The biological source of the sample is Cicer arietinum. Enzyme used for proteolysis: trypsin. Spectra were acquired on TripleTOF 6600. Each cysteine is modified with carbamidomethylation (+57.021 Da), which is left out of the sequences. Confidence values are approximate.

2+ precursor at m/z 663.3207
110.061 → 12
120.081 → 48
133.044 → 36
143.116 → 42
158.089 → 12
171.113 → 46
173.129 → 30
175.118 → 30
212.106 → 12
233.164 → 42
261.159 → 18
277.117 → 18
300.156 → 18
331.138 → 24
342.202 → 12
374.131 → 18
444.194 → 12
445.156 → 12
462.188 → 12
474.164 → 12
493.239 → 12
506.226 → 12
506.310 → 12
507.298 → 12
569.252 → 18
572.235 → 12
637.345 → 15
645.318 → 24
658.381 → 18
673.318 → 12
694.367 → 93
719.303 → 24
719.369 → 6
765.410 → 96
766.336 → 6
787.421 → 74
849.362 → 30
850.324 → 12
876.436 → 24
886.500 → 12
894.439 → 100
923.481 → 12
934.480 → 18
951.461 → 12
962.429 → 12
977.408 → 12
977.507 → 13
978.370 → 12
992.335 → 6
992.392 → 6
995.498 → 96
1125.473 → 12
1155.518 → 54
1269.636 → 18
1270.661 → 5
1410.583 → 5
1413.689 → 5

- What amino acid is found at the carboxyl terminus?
  Arginine [R].

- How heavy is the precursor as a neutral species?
  In daltons, 1324.627, from (m/z − 1.00728) × 2.

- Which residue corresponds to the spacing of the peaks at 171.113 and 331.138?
  The gap equals 160.025 and corresponds to cysteine (C) with carbamidomethylation, which has a residue mass of 160.031.

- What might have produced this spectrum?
  AVCTEAGMFALR (firm, 99%)

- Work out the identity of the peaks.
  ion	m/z
y1	175.118
y4	506.310
y5	637.345
y6	694.367
y7	765.410
y8	894.439
y9	995.498
y10	1155.518
b2	171.113
b3	331.138
y1-NH3	158.089
y8-H2O	876.436
y10-H2O²⁺	569.252
a2	143.116
imm. F	120.081

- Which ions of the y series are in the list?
  y1, y4, y5, y6, y7, y8, y9 and y10.

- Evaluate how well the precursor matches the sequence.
  +0.1 ppm, based on a calculated m/z of 663.3207.